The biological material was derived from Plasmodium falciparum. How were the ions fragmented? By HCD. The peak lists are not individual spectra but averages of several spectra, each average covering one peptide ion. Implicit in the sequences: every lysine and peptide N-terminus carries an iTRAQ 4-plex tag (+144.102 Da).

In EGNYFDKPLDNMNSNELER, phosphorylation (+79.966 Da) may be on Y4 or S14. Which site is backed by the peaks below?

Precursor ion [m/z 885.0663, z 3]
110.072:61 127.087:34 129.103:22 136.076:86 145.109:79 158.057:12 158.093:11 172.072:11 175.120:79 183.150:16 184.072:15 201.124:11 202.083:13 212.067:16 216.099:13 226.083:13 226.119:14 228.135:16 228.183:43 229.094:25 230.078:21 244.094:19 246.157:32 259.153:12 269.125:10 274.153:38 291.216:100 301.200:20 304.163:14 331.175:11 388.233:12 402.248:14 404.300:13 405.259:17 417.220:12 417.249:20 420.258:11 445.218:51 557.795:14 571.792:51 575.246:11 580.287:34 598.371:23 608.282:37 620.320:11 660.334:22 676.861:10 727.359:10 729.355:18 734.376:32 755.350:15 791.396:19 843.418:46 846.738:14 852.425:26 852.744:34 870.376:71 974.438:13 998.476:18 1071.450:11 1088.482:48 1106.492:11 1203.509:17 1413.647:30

b7++ at 571.792, b4 at 608.282 and b6 at 870.376 can be matched with the modification on S14, but not with it on Y4. The answer is S14, corresponding to EGNYFDKPLDNMNS(ph)NELER.

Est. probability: 99%
Peak identities:
136.076 → Imm-Y
145.109 → whole tag
158.093 → y1-NH3
172.072 → int(GN)
175.120 → y1
202.083 → int(DN-CO)
216.099 → int(NE-CO)
226.083 → int(NE-H2O)
230.078 → int(DN)
244.094 → int(NE)
246.157 → a1
274.153 → b1
304.163 → y2
331.175 → b2
388.233 → int(DK)
417.220 → a3
417.249 → y3
445.218 → b3
571.792 → b7++
580.287 → a4
598.371 → int(DKPL)
608.282 → b4
620.320 → b8++
660.334 → y5
676.861 → b9++
727.359 → a5
729.355 → y6-H3PO4
734.376 → b10++
755.350 → b5
791.396 → b11++
870.376 → b6
974.438 → y8-H3PO4
1088.482 → y9-H3PO4
1203.509 → y10-H3PO4
1413.647 → y12-H3PO4